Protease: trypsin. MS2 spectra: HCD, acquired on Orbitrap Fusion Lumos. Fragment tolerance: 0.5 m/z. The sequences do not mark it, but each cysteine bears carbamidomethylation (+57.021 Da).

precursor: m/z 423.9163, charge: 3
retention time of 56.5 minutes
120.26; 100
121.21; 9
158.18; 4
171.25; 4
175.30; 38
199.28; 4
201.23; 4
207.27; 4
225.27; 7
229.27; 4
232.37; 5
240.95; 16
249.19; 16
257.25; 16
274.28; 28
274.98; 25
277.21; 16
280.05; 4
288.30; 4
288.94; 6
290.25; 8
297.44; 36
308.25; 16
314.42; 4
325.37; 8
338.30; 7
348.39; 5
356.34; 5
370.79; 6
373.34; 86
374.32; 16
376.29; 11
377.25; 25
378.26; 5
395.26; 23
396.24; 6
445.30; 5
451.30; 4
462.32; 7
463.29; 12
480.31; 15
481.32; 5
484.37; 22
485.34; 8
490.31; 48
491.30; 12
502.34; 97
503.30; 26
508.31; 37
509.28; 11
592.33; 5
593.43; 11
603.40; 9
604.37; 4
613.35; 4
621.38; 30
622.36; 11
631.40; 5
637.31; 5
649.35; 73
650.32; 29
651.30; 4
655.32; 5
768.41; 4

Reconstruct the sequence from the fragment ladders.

The precursor at m/z 423.9163 with charge 3+ has a neutral mass of 1268.727 Da.

y ladder (C-terminus first), start = water + proton (19.018):
y1 175.30: +156.28 = R
y2 274.28: +98.98 = V
y3 373.34: +99.06 = V
y4 502.34: +129.00 = E
y5 649.35: +147.01 = F
Interval from the last y ion to the full peptide (MH+): 620.38 = a gap of unknown composition

b-ion ladder, read starting at the N-terminus, from a single proton (1.007):
b2 171.25: +170.24 = tentatively A + V, or G + L/I, order unknown
b3 308.25: +137.00 = H
b4 395.26: +87.01 = S
b5 508.31: +113.05 = L/I
b6 621.38: +113.07 = L/I
b7 768.41: +147.03 = F

These singly charged ions give only part of the sequence: [gap 170.24]HSLLFEVVR. L = Leu or Ile.

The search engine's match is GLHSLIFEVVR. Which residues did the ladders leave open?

GL weighs 170.106, for the gap of 170.24.
Whole peptide: calculated 1268.724 Da, measured 1268.727.

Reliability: secure
Peak labels: 175.30 y1 | 274.28 y2 | 373.34 y3 | 502.34 y4 | 649.35 y5 | 325.37 y5^2 | 171.25 b2 | 308.25 b3 | 395.26 b4 | 508.31 b5 | 621.38 b6 | 768.41 b7 | 158.18 y1-NH3 | 257.25 y2-NH3 | 484.37 y4-H2O | 631.40 y5-H2O | 290.25 b3-H2O | 377.25 b4-H2O | 603.40 b6-H2O | 120.26 immonium F | 374.32 y3 M+1 | 378.26 b4-H2O M+1 | 396.24 b4 M+1 | 503.30 y4 M+1 | 509.28 b5 M+1 | 604.37 b6-H2O M+1 | 622.36 b6 M+1 | 650.32 y5 M+1